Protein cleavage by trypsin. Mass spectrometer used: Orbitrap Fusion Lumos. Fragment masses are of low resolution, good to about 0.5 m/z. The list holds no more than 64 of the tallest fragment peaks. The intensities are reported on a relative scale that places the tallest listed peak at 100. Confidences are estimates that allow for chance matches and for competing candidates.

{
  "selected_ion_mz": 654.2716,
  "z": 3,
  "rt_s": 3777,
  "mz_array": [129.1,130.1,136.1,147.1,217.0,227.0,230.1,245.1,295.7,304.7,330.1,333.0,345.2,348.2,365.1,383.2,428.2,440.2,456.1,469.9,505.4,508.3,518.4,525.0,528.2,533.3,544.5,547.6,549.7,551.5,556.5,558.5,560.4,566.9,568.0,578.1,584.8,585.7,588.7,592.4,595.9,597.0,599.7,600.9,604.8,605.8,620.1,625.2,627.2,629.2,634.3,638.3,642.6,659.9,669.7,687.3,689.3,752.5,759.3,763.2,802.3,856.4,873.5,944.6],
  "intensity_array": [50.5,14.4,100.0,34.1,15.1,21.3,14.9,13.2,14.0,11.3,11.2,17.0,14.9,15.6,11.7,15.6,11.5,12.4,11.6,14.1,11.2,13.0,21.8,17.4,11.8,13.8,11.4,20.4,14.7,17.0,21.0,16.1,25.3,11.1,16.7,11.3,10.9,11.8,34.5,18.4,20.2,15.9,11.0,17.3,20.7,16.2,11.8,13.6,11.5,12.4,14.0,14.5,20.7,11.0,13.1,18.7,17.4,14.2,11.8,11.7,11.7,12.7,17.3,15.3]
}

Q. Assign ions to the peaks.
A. y1-H2O at 129.1, y1 at 147.1, a2 at 217.0, b2-H2O at 227.0, b2 at 245.1, y3 at 333.0, y10²⁺ at 585.7, y5 at 592.4, y6 at 689.3, y7 at 856.4

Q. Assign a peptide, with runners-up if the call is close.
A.
  EDNSDETKADS(+79.97)PMQSVK	secure

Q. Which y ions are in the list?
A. y1, y3, y5, y6, y7 and y10.